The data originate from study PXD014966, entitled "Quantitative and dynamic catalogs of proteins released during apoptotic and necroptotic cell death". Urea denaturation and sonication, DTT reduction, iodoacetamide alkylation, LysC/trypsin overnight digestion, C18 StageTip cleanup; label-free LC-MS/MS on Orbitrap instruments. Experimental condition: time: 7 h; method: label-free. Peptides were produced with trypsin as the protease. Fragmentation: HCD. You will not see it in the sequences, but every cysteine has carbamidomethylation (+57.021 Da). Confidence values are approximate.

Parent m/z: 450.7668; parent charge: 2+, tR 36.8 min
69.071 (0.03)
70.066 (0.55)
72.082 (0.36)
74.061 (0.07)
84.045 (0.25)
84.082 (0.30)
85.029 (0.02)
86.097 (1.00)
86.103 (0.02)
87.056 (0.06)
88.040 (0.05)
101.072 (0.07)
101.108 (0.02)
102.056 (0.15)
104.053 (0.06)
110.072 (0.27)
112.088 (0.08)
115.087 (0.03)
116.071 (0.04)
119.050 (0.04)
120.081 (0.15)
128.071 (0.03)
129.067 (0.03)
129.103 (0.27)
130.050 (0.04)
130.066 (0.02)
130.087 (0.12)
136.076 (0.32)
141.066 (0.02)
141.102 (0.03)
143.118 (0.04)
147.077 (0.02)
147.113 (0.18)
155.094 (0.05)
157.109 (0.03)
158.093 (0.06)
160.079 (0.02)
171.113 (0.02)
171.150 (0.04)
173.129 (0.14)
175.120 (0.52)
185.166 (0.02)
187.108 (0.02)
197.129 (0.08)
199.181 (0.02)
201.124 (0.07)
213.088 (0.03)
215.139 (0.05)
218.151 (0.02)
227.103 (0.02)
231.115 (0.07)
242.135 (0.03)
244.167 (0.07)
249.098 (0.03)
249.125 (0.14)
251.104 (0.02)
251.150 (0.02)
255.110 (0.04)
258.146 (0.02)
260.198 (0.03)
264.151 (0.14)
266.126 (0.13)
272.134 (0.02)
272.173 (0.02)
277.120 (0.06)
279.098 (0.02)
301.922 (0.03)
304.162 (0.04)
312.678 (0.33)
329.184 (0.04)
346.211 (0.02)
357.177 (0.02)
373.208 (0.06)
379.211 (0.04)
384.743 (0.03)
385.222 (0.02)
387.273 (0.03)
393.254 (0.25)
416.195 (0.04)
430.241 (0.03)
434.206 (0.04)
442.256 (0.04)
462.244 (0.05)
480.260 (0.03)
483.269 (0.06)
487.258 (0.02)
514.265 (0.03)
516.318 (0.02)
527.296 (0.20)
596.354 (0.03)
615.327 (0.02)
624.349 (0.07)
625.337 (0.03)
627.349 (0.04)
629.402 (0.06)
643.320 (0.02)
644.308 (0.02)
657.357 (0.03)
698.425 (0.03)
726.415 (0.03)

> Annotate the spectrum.
175.120 [y1 +R] | 387.273 [y3 +LV] | 516.318 [y4 +E] | 629.402 [y5 +L] | 393.254 [y6++ +R] | 272.134 [b2 +DR] | 385.222 [b3 +L] | 514.265 [b4 +E] | 627.349 [b5 +L] | 726.415 [b6 +V] | 157.109 [y1-H2O] | 158.093 [y1-NH3] | 384.743 [y6-NH3++] | 255.110 [b2-NH3] | 249.125 [b4-NH3++] | 88.040 [a1] | 698.425 [a6] | 442.256 [precursor-NH3++] | 72.082 [V immonium] | 84.045 [E-H2O immonium] | 86.097 [L/I immonium] | 102.056 [E immonium] | 112.088 [R-NH3 immonium]

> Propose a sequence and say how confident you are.
- DRLELVR | 98%

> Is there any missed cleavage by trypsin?
Cleavage did not occur after R2; the total is 1.